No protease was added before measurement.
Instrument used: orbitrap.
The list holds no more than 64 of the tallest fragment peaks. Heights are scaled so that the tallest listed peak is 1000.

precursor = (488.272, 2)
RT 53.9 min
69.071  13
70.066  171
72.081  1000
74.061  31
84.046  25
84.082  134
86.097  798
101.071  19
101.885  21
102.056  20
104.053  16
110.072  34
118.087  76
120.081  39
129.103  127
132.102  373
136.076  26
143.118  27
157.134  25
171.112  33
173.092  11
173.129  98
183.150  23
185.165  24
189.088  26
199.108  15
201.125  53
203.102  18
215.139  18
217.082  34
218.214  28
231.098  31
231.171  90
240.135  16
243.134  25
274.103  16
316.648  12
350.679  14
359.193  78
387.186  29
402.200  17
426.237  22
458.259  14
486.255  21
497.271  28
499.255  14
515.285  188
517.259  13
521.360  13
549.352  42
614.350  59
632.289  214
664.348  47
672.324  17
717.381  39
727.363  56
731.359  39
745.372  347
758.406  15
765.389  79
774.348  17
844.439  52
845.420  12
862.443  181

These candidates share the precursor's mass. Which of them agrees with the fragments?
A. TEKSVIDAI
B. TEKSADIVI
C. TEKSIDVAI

Option B. The b and y ion matches total 4 for A, 9 for B and 4 for C.

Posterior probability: 98%
Assignments: {"132.102": "y1", "231.171": "y2", "231.098": "b2", "359.193": "b3", "517.259": "b5", "632.289": "b6", "316.648": "b6++", "745.372": "b7", "844.439": "b8", "499.255": "b5-H2O", "727.363": "b7-H2O", "74.061": "a1", "203.102": "a2", "717.381": "a7", "274.103": "internal SAD", "387.186": "internal SADI", "402.200": "internal KSAD", "72.081": "Imm-V", "84.046": "Imm-E-H2O", "84.082": "Imm-K-NH3", "86.097": "Imm-L/I", "102.056": "Imm-E"}